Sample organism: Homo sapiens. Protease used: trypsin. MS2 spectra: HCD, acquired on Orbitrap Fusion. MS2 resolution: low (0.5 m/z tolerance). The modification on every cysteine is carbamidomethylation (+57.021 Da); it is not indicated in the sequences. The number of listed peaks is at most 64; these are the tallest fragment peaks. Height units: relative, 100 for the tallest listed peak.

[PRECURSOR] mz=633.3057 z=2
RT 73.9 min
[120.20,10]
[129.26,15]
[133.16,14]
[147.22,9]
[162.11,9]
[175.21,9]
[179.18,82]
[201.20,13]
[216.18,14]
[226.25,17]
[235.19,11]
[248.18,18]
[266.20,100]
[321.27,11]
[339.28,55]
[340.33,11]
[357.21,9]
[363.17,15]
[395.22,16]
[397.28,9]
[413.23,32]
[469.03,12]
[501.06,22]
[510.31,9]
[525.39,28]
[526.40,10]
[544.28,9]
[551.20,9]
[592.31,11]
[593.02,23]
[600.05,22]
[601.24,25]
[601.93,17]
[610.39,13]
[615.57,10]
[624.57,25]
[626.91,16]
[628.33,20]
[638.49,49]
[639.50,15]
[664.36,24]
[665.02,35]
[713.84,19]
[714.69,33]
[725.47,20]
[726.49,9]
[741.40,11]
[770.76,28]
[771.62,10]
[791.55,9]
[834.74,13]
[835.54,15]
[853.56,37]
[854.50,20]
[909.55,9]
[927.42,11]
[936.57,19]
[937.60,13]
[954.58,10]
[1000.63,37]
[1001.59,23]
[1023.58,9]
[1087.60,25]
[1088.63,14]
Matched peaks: {"y1 +C": 179.18, "y2 +S": 266.20, "y3 +M(+15.99)": 413.23, "y5 +SQ": 628.33, "y6 +L": 741.40, "y7 +W": 927.42, "b2 +KP": 226.25, "b3 +I": 339.28, "b4 +W": 525.39, "b5 +L": 638.49, "b6 +S": 725.47, "b7 +Q": 853.56, "b8 +M(+15.99)": 1000.63, "b9 +S": 1087.60, "y2-H2O": 248.18, "y3-H2O": 395.22, "b3-H2O": 321.27, "b7-H2O": 835.54, "prec-H2O++": 624.57, "b4 iso1": 526.40, "b5 iso1": 639.50, "b6 iso1": 726.49, "b7 iso1": 854.50, "b8 iso1": 1001.59, "b9 iso1": 1088.63}
Peptide call: KPIWLSQM(+15.99)SC (prob. 99%)
Modified residues: oxidation on M8
Chemical formula: C55H88N14O16S2
Calculated mass: 1264.5944 Da
Precursor error: +1.9 ppm
Matched intensity: 55%
Protein match: CD5 antigen-like (CD5L, O43866)
Position in protein: 199-208
Taxon: Homo sapiens
Specificity: one end was not made by the enzyme
Residues whose order the peaks leave open: K1-P2